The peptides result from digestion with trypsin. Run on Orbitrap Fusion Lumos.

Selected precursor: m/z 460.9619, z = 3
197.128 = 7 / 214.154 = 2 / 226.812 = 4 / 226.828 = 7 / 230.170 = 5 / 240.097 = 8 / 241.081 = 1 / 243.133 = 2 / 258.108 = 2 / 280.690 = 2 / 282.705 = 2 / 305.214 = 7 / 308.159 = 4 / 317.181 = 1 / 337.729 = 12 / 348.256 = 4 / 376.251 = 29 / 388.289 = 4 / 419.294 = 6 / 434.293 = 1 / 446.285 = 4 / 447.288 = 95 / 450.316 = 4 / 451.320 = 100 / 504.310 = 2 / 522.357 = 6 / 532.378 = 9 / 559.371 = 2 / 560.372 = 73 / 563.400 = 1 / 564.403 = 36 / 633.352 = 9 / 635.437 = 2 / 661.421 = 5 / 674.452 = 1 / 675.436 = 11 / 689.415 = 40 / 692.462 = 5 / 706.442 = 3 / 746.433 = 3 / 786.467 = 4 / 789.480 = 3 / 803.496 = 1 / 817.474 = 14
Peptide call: (+304.21)-AALEQLK(+304.21)
Conf.: 95%
Elemental formula: C50[13C]14H111N11[15N]4O17 | Monoisotopic mass: 1379.8633 Da | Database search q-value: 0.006
Peaks accounted for:
y1: 451.320
y2: 564.403
y2^2: 282.705
y3: 692.462
b1: 376.251
b2: 447.288
b3: 560.372
b4: 689.415
b5: 817.474
y1-NH3: 434.293
y3-H2O: 674.452
y3-NH3: 675.436
y4-H2O: 803.496
a1: 348.256
a2: 419.294
a3: 532.378
a4: 661.421
a5: 789.480
internal-EQ-H2O: 240.097
internal-LE: 243.133
internal-EQ: 258.108
tag ion: 305.214